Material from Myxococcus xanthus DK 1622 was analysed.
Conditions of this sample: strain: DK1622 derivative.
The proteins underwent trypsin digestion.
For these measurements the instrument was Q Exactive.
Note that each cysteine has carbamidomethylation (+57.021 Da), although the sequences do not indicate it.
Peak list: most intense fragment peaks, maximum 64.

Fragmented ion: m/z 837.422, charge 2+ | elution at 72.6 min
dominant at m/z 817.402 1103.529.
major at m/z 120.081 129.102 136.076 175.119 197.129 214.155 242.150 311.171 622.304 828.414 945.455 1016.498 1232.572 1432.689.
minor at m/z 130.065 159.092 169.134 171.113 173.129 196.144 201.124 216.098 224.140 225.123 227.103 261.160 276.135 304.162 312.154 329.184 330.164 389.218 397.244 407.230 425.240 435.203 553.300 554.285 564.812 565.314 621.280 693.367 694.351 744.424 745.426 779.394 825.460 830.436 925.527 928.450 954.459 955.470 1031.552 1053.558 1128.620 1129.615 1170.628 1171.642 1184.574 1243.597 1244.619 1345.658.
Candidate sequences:
1) QLSLESAQPVWMER: very strong
PTMs: none
Elemental formula: C73H116N20O23S
Calculated mass: 1672.8243 Da
Explained intensity: 63%
Bonds covered: 11 of 13
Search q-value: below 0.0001
Organism: Myxococcus xanthus
Precursor neutral mass: 1672.829 Da
Residues whose order the peaks leave open: Q1-L2, P9-V10
Annotation: 159.092 -> imm W, 169.134 -> internal-PV-CO, 173.129 -> internal-LS-CO, 175.119 -> y(1), 197.129 -> internal-PV, 201.124 -> internal-LS, 214.155 -> a(2), 224.140 -> b(2)-H2O, 225.123 -> b(2)-NH3, 242.150 -> b(2), 304.162 -> y(2), 311.171 -> b(3)-H2O, 312.154 -> b(3)-NH3, 329.184 -> b(3), 330.164 -> internal-SLE, 425.240 -> b(4)-NH3, 435.203 -> y(3), 553.300 -> b(5)-H2O, 554.285 -> b(5)-NH3, 621.280 -> y(4), 817.402 -> y(6), 828.414 -> precursor-H2O++, 945.455 -> y(7), 1016.498 -> y(8), 1053.558 -> b(10), 1103.529 -> y(9), 1232.572 -> y(10), 1345.658 -> y(11), 1432.689 -> y(12)